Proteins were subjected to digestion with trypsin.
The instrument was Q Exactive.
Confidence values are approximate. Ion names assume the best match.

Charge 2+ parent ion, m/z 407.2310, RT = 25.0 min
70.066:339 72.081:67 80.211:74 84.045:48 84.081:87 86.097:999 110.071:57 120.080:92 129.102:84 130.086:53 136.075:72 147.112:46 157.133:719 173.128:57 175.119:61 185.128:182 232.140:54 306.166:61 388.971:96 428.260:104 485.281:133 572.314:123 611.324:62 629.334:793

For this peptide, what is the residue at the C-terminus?
Arginine [R].

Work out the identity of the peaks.
70.066 Imm-P, 72.081 Imm-V, 86.097 Imm-L/I, 157.133 a2, 175.119 y1, 185.128 b2, 232.140 y2, 306.166 y7-H2O²⁺, 428.260 y4, 485.281 y5, 572.314 y6, 611.324 y7-H2O, 629.334 y7

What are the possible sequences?
ALGSGPVGR
Reliability: high

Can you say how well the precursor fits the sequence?
Calculated m/z: 407.2325; error: -3.7 ppm.

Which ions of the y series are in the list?
y1, y2, y4, y5, y6 and y7.

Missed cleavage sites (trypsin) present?
Missed sites: 0.

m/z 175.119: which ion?
The ion observed at m/z 175.119 is y1. It represents the last residue (R), charge 1+.